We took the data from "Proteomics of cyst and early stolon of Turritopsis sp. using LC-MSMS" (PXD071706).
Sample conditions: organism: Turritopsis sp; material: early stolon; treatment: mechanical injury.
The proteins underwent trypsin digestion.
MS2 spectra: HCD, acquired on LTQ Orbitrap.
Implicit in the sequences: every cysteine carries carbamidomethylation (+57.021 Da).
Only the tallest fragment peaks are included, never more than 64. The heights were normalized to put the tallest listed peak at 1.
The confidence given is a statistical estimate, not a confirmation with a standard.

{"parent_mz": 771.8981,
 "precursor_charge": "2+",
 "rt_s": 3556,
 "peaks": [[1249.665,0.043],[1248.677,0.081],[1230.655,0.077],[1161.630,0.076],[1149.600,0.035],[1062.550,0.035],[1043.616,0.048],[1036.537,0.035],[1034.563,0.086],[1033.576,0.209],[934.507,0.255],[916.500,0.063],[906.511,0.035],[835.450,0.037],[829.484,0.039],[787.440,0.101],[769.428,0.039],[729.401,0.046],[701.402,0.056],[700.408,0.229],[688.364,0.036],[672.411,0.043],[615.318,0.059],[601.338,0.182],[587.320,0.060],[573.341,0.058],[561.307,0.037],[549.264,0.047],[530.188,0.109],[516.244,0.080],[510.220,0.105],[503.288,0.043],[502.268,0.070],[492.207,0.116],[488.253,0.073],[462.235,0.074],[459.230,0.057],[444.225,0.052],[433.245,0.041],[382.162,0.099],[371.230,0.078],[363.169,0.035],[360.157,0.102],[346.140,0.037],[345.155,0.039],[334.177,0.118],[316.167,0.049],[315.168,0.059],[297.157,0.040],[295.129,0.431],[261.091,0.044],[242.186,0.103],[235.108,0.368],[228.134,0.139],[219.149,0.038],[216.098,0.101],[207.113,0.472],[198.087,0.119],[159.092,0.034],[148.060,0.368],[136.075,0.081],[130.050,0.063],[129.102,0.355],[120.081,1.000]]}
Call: LKEVVVSFMQSFE, 0.99
PTMs: none
Calculated mass: 1541.7800 Da
Error: +1.1 ppm
Explained intensity: 42%
Stretches of unproven order: L1-K2, V4-M9
Fragment assignments:
120.081 → immonium F
295.129 → y(2)+
148.060 → y(1)+
1033.576 → b(9)+
334.177 → int. VSF
492.207 → y(4)-H2O+
510.220 → y(4)+
242.186 → b(2)+
382.162 → y(3)+
1248.677 → b(11)+
371.230 → b(3)+
1230.655 → b(11)-H2O+
1161.630 → b(10)+
130.050 → y(1)-H2O+
316.167 → int. VSF-H2O
433.245 → int. VVSF
345.155 → int. QSF-H2O
363.169 → int. QSF